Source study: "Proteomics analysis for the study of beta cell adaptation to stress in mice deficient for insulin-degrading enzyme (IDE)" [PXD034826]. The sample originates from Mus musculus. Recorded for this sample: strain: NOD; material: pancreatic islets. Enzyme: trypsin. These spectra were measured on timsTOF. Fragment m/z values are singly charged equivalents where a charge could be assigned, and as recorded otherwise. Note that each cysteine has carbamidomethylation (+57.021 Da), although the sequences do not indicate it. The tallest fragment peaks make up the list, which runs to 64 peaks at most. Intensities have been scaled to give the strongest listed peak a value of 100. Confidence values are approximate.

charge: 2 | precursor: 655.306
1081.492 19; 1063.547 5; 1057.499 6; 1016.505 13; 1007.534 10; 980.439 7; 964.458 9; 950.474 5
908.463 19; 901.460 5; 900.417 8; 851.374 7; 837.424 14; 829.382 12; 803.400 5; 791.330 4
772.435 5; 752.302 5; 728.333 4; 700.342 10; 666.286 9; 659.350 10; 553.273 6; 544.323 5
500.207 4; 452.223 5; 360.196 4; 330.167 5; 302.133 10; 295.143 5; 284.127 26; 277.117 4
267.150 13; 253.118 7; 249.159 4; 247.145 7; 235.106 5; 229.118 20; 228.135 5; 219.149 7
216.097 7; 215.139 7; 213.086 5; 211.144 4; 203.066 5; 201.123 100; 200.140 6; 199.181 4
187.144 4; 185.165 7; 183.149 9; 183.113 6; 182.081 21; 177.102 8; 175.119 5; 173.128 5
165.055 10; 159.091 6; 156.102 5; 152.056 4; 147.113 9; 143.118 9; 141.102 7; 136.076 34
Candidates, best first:
1. DITSNIHFEAY - confident
Molecular formula: C59H84N14O20 | Calculated monoisotopic mass: 1308.5986 Da | Explained intensity: 38% | Backbone bonds with an ion: 5 of 10 | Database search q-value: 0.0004 | Protein match: Septin-9 (Septin9, Q80UG5) | Location: 548-558 | Precursor neutral mass: 1308.597 Da | Cleavage: one end was not made by the enzyme
Matched peaks: imm. Y at 136.076, y1 at 182.081, a2 at 201.123, b2 at 229.118, y2-H2O at 235.106, y2 at 253.118, b3 at 330.167, int(SNIH) at 452.223, y5 at 666.286, y8 at 980.439, b9 at 1057.499, y9 at 1081.492